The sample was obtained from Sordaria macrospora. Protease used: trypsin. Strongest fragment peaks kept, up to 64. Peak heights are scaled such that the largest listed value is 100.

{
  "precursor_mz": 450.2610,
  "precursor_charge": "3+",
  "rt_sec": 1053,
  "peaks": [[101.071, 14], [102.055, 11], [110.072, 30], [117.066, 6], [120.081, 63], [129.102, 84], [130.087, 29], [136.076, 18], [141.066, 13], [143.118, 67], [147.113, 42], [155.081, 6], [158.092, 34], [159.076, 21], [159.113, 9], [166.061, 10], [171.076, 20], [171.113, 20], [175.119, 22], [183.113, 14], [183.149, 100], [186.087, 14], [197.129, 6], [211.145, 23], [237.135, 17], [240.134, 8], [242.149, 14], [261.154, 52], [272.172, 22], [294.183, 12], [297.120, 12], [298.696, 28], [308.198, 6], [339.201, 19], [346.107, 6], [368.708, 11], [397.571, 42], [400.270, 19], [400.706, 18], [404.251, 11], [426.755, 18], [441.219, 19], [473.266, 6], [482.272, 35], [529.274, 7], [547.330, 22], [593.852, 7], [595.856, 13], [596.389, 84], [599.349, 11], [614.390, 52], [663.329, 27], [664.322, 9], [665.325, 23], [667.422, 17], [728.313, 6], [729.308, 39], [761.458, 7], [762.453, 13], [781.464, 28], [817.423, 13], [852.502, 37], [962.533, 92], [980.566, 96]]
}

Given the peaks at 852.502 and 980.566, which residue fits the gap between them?
Observed 128.064, residue mass 128.059, matched to glutamine (Q).

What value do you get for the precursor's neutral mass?
That works out to 1347.761 Da: (m/z − 1.00728) × 3.

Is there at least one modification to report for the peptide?
None.

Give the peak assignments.
175.119 y1 | 272.172 y2 | 400.270 y3 | 596.389 y5 | 298.696 y5++ | 667.422 y6 | 781.464 y7 | 852.502 y8 | 426.755 y8++ | 980.566 y9 | 547.330 y10++ | 595.856 y11++ | 397.571 y11+++ | 159.076 b2 | 158.092 y1-NH3 | 482.272 y9-NH3++ | 141.066 b2-H2O | 665.325 b7-NH3 | 339.201 PIQ internal | 101.071 imm. Q

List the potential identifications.
* SAPIQANAPVKPR [0.99]